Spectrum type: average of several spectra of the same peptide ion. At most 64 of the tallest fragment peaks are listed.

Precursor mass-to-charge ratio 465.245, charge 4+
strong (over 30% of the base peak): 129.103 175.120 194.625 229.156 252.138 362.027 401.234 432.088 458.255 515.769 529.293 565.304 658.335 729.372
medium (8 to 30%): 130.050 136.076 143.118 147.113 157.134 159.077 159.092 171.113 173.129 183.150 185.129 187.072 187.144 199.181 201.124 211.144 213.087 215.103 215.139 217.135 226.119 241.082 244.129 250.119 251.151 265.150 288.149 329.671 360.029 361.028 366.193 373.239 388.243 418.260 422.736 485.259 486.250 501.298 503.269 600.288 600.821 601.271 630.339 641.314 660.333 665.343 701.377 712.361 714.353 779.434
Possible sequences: {"RMLQEAVDALLDN(deam)GRR": "99%"}
Mods: deamidation on N13
Chemical formula: C76H132N26O26S
Calculated mass: 1856.9527 Da
Explained intensity: 67%
Protein match: DNA-directed RNA polymerase subunit beta' (rpoC, P0A8T7)
Organism: Escherichia coli
Order not shown by the fragments: R1-M2, L11-D12, G14-R15
Peak labels:
- internal-AV-CO, 143.118
- internal-AL-CO, 157.134
- internal-DA-CO, 159.077
- internal-AV, 171.113
- y1+, 175.120
- internal-AL, 185.129
- internal-DA, 187.072
- y3++, 194.625
- b3++, 201.124
- internal-VD, 215.103
- y4++, 252.138
- b4++, 265.150
- b2+, 288.149
- b5++, 329.671
- y6++, 366.193
- a3+, 373.239
- y3+, 388.243
- b3+, 401.234
- y7++, 422.736
- y8++, 458.255
- y4-H2O+, 485.259
- a4+, 501.298
- y4+, 503.269
- y9++, 515.769
- b4+, 529.293
- y10++, 565.304
- y5-H2O+, 600.288
- y11++, 600.821
- y5-NH3+, 601.271
- a5+, 630.339
- b5-NH3+, 641.314
- b5+, 658.335
- y12++, 665.343
- a6+, 701.377
- y6-NH3+, 714.353
- b6+, 729.372

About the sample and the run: In terms of species, the sample is from Escherichia coli. The peptide ions were fragmented by HCD.